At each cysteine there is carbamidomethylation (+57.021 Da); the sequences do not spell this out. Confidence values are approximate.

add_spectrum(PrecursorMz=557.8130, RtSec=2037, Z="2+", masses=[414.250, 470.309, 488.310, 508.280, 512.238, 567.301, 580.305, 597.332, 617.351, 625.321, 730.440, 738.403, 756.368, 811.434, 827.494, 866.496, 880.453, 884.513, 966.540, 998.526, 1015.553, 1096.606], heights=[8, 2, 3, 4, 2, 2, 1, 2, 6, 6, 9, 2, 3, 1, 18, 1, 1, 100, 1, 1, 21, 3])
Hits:
1. VMGPLEDILK (99%)
Explained intensity: 86%
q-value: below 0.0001
Interpreted peaks:
y4+ 488.31
y5+ 617.35
y6+ 730.44
y7+ 827.49
y7++ 414.25
y8+ 884.51
y9+ 1015.55
y9++ 508.28
y8-H2O+ 866.50
y9-NH3+ 998.53

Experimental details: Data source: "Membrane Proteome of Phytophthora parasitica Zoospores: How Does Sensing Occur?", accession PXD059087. The sample was obtained from Phytophthora nicotianae. Recorded for this sample: material: zoospore flagella membrane fraction; time: zoospore stage; medium: V8 liquid medium, then 2% water agar for 7 days, zoospores released in water; extract: membrane-enriched (Mem-PER), SDS-PAGE gel band in-gel tryptic digest. The digestion used trypsin. Run on timsTOF Pro.